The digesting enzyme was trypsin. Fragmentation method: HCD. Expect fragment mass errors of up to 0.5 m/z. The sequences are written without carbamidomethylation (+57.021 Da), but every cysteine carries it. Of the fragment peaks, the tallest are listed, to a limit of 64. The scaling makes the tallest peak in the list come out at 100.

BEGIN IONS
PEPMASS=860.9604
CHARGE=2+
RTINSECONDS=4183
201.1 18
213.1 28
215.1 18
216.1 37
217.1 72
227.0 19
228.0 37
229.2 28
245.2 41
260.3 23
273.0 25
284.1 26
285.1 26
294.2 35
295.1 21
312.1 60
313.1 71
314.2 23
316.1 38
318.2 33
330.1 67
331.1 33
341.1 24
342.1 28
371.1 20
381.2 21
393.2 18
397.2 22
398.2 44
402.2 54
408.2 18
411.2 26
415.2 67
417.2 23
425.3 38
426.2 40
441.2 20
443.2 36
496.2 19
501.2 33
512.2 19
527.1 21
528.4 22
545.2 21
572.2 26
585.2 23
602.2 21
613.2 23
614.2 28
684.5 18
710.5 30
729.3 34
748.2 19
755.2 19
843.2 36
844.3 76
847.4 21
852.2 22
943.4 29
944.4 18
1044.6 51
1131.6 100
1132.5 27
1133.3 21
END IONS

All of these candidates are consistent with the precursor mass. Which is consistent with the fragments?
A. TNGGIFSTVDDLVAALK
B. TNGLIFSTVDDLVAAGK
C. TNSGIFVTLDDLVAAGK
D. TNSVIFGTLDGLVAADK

Option A: TNGGIFSTVDDLVAALK.

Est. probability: 0.99
Fragment matches:
- 216.1: b2
- 245.2: a3
- 260.3: y2
- 273.0: b3
- 312.1: b4-H2O
- 313.1: y3-H2O or b4-NH3
- 330.1: b4
- 402.2: y4
- 415.2: a5
- 425.3: b5-H2O
- 426.2: b5-NH3
- 443.2: b5
- 501.2: y5
- 572.2: b6-H2O
- 614.2: y6
- 729.3: y7
- 844.3: y8
- 852.2: precursor-H2O²⁺
- 943.4: y9
- 944.4: y9 M+1
- 1044.6: y10
- 1131.6: y11
- 1132.5: y11 M+1